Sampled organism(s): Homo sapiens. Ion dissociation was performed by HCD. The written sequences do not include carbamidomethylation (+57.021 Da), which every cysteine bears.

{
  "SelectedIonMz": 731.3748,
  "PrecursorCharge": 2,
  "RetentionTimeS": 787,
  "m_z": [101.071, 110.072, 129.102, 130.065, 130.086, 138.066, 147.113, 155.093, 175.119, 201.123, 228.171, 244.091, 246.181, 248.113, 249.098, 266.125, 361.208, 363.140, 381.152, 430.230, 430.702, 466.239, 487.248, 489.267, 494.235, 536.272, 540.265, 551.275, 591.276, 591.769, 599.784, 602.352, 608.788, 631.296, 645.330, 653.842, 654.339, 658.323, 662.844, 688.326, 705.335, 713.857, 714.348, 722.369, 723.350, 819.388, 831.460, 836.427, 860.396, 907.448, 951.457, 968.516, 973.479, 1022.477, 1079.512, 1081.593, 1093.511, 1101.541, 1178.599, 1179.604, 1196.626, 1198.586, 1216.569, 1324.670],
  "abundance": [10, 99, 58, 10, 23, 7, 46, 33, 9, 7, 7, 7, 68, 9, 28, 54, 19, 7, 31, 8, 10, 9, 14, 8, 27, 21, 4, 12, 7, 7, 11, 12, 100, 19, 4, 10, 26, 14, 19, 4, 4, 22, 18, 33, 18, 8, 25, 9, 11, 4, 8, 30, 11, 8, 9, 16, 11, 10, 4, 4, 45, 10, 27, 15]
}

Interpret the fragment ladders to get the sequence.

Converting the precursor at m/z 731.3748 (2+) to neutral mass gives 1460.735 Da.

y-ion series, C-terminus onward, starting at 19.018 (water plus a proton):
y1 147.113: +128.095 = K
y2 246.181: +99.068 = V
y3 361.208: +115.027 = D
y4 489.267: +128.059 = Q
y5 602.352: +113.085 = L/I
y7 831.460: +229.108 = a gap that could be Q + T
y8 968.516: +137.056 = H
y9 1081.593: +113.077 = L/I
y10 1196.626: +115.033 = D
MH+ - last y ion: 265.12 = a gap that could be H + Q

b fragments, read from the N-terminus, starting with one proton (1.007):
b2 266.125: +265.118 = a gap that could be H + Q
b3 381.152: +115.027 = D
b4 494.235: +113.083 = L/I
b5 631.296: +137.061 = H
b7 860.396: +229.100 = a gap that could be Q + T
b8 973.479: +113.083 = L/I
b9 1101.541: +128.062 = Q
b10 1216.569: +115.028 = D
Mass difference, last b ion to MH+ minus H2O: 227.16 = a gap that could be K + V

These singly charged ions give only part of the sequence: <gap 265.118>DLH<gap 229.100>LQDVK. L = Leu or Ile.

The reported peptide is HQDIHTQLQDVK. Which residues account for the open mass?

The gap of 265.118 is HQ, calculated 265.117.
The gap of 229.100 is TQ, calculated 229.106.
The whole peptide comes to 1460.737 Da, against 1460.735 measured.

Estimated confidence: very high
Assignments:
- 608.788: b10(2+)
- 110.072: H immonium
- 246.181: y2
- 129.102: y1-H2O
- 266.125: b2
- 147.113: y1
- 1196.626: y10
- 722.369: precursor-H2O(2+)
- 381.152: b3
- 968.516: y8
- 249.098: b2-NH3
- 1216.569: b10
- 494.235: b4
- 654.339: y11-NH3(2+)
- 831.460: y7
- 130.086: y1-NH3
- 662.844: y11(2+)
- 361.208: y3
- 631.296: b5
- 1081.593: y9
- 487.248: b8(2+)
- 658.323: b11(2+)
- 602.352: y5
- 551.275: b9(2+)
- 599.784: b10-H2O(2+)
- 860.396: b7
- 973.479: b8
- 653.842: y11-H2O(2+)
- 1101.541: b9
- 101.071: Q immonium
- 430.702: b7(2+)
- 466.239: a4
- 248.113: b2-H2O
- 489.267: y4
- 363.140: b3-H2O
- 244.091: internal QD
- 228.171: y2-H2O
- 1179.604: y10-NH3